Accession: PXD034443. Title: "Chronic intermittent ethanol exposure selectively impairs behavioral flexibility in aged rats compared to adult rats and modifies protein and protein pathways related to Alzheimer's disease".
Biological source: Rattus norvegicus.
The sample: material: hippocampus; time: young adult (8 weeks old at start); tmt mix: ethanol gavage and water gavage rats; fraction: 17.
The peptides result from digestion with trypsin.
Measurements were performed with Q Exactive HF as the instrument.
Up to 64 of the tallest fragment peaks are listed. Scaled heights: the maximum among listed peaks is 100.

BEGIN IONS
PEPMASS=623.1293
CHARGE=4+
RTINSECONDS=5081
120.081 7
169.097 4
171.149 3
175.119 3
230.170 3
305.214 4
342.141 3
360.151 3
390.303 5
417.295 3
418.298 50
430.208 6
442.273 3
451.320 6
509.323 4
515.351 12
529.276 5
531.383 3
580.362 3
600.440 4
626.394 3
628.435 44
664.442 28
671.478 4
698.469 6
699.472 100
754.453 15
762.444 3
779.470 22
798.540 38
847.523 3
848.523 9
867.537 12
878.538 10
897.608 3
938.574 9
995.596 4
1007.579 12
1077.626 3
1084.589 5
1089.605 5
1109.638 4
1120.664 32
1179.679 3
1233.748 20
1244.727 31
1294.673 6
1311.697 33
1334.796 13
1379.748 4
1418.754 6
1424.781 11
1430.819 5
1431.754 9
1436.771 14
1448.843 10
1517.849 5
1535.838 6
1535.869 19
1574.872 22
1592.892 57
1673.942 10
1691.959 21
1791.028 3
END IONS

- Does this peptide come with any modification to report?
  Yes (a TMTpro tag on the N-terminus, deamidation on N15 and a TMTpro tag on K17).

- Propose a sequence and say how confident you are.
    [+304.2071]-LPLAVVGSNTIIEVN[+0.9840]GK[+304.2071]R - 0.99

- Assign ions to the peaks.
  175.119 (y1), 305.214 (whole tag), 360.151 (int. GSNT), 390.303 (a1), 418.298 (b1), 515.351 (b2), 600.440 (a3), 628.435 (b3), 664.442 (y3), 671.478 (a4), 699.472 (b4), 762.444 (y4-NH3), 779.470 (y4), 798.540 (b5), 878.538 (y5), 897.608 (b6), 1007.579 (y6), 1120.664 (y7), 1233.748 (y8), 1334.796 (y9), 1430.819 (y10-H2O), 1448.843 (y10), 1517.849 (y11-H2O), 1535.869 (y11), 1574.872 (y12-H2O), 1592.892 (y12), 1673.942 (y13-H2O), 1691.959 (y13), 1791.028 (y14)

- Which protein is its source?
  Septin-7 (Septin7, Q9WVC0), residues 243 to 260 (other genes whose proteins hold it: 4).